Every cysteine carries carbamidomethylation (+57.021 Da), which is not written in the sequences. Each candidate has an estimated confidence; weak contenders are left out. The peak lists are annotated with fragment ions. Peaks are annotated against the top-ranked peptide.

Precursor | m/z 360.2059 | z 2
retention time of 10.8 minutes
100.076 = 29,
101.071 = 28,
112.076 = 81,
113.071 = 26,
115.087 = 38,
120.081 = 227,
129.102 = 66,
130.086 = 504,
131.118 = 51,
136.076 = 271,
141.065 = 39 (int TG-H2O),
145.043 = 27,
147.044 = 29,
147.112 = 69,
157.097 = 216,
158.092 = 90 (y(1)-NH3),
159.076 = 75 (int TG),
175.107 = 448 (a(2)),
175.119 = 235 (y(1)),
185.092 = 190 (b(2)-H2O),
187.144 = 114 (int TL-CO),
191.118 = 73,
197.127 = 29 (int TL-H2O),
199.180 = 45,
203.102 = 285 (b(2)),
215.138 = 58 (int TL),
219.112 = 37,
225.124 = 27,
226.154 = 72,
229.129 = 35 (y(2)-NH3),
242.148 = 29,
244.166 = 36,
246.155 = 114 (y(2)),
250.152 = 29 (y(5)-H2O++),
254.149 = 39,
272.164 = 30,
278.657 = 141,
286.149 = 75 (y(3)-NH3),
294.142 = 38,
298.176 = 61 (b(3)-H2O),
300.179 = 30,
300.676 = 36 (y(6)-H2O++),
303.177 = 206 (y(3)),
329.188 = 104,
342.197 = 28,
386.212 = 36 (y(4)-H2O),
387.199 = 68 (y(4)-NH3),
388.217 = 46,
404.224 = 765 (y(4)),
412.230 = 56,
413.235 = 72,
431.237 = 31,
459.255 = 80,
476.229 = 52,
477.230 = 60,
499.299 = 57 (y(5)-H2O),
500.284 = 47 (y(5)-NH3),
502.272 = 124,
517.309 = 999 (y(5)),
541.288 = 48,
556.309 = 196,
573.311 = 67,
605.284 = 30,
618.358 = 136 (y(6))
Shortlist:
1. TTLTGAR: confident, 99%
PTMs: none; Formula: C29H54N10O11; Calculated mass: 718.3974 Da; Precursor error: -0.1 ppm; Backbone bonds with an ion: 6 of 6; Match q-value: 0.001; Protein: Cytochrome b561 and DOMON domain-containing protein (AXG93_3932s1150, A0A176VJ91); Position in protein: 79-85; Protein's organism: Marchantia polymorpha; Order taken from the database: none

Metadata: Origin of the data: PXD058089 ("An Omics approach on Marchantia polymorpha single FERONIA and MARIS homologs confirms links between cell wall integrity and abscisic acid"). The sample analysed here came from Marchantia polymorpha. Sample conditions: run type: fraction series; material: thallus with rhizoids; pooled conditions: Tak-1, Tak-2, Mpfer-1, Mpmri-1; extract: strong cation exchange fractionation; fraction: SCX fraction 6. The digesting enzyme was trypsin. Spectra from Q Exactive Plus, fragmentation method HCD.